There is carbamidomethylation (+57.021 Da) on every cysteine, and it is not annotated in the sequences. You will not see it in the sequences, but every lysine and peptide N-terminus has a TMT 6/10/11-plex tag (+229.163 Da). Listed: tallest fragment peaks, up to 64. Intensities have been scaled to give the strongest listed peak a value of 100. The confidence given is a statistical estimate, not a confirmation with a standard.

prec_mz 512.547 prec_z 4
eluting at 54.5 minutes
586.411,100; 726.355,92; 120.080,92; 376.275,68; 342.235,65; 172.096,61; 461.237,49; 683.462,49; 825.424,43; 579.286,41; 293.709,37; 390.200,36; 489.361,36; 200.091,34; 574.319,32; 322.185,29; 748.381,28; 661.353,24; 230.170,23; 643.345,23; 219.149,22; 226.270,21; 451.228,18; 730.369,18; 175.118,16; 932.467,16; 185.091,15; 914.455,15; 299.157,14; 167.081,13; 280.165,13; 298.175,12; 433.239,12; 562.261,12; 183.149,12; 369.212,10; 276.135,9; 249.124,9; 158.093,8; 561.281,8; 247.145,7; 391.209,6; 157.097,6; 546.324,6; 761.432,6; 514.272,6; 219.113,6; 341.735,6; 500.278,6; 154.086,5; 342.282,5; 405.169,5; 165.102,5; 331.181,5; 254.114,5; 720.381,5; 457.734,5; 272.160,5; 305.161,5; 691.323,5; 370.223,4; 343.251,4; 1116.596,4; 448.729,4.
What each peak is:
| m/z | ion |
|---|---|
| 376.28 | y1 +K |
| 489.36 | y2 +I |
| 586.41 | y3 +P |
| 293.71 | y3++ |
| 683.46 | y4 +P |
| 342.24 | y4++ |
| 390.20 | b1 +C |
| 461.24 | b2 +A |
| 574.32 | b3 +L |
| 661.35 | b4 +S |
| 748.38 | b5 +S |
| 932.47 | b7 +PS |
| 1116.60 | b9 +LA |
| 643.35 | b4-H2O |
| 730.37 | b5-H2O |
| 914.46 | b7-H2O |
| 433.24 | a2 |
| 546.32 | a3 |
| 157.10 | int. SP-CO |
| 167.08 | int. SP-H2O |
| 185.09 | int. SP |
| 219.11 | int. AF |
| 249.12 | int. FT |
| 272.16 | int. ALS |
| 280.17 | int. PSL-H2O |
| 298.18 | int. PSL |
| 369.21 | int. PSLA |
| 120.08 | imm. F |
| 230.17 | cleaved tag |
Candidate: CALSSPSLAFTPPIK
Confidence: very strong, 99%
Mods: only the fixed ones
Calculated mass: 2046.1589 Da
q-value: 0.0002
Neutral mass: 2046.159 Da
Stretches of unproven order: P6-S7, L8-A9, F10-T11

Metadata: This sample is of Homo sapiens origin. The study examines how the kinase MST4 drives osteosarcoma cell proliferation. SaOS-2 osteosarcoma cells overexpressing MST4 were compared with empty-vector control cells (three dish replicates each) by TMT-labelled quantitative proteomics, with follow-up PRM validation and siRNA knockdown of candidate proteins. Sample conditions: strain: SaOS-2; material: osteosarcoma cells; tmt mix: MST4 overexpression and empty vector control, three replicates each. Proteolysis was carried out with trypsin. Which instrument and fragmentation? Orbitrap Fusion and HCD.